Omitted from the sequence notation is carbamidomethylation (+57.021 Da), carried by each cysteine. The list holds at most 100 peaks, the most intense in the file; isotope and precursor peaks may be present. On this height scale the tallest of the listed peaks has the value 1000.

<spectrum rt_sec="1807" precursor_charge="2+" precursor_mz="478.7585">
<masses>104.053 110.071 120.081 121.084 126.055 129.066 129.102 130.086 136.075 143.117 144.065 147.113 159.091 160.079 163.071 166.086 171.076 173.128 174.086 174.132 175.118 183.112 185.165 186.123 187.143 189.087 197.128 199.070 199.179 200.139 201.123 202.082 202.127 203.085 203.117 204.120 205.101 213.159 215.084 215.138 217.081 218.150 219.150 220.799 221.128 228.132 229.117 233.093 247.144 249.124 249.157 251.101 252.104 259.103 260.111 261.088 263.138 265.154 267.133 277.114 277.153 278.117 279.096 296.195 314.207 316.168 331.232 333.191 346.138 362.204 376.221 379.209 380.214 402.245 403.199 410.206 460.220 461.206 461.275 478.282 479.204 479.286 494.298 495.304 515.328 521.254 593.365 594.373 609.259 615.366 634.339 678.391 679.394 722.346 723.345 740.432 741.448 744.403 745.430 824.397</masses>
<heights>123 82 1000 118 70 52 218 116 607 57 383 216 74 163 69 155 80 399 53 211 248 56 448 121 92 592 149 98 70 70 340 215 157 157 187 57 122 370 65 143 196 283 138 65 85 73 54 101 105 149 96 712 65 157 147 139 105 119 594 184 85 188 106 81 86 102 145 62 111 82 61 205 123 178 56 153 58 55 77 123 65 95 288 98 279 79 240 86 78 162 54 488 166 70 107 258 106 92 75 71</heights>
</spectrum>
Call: DTFVYLAK
Assignment confidence: very strong, 99%
Modified residues: none | Theoretical neutral mass: 955.5015 Da | Cleavages seen: 6 of 7 | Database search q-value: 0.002 | Neutral mass: 955.502 Da | Order not fixed by the main ion series: D1-T2
Peak identities: F immonium at 120.081, F immonium+i at 121.084, y1-H2O at 129.102, y1-NH3 at 130.086, Y immonium at 136.075, y1 at 147.113, a2 at 189.087, b2-H2O at 199.070, y2-H2O at 200.139, y2-NH3 at 201.123, b2 at 217.081, y2 at 218.150, y3-NH3 at 314.207, y3 at 331.232, b3-H2O at 346.138, y6-NH3^2 at 362.204, internal VYL at 376.221, internal FVY at 410.206, y4 at 494.298, y4+i at 495.304, y5 at 593.365, y5+i at 594.373, y6 at 740.432

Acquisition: The origin of the sample is Arabidopsis thaliana. The study looks for proteins that interact with QQS in Arabidopsis anthers at flower stages 12-15. Anthers from plants overexpressing tagged QQS (35S:QQS-Flag or 35S:QQS-GFP) and from wild type were immunoprecipitated with anti-FLAG or anti-GFP and analysed by MS. Wild type serves as the background control for each tag. Anthers at flower stages 12-15 were collected; proteins were immunoprecipitated via the FLAG or GFP tag and analysed by LC-MS/MS on an LTQ instrument. Recorded for this sample: material: anthers; time: flower stage 12-15; genotype: wild type; extract: anti-FLAG immunoprecipitation. Cleaved with trypsin. Measured on LTQ (HCD).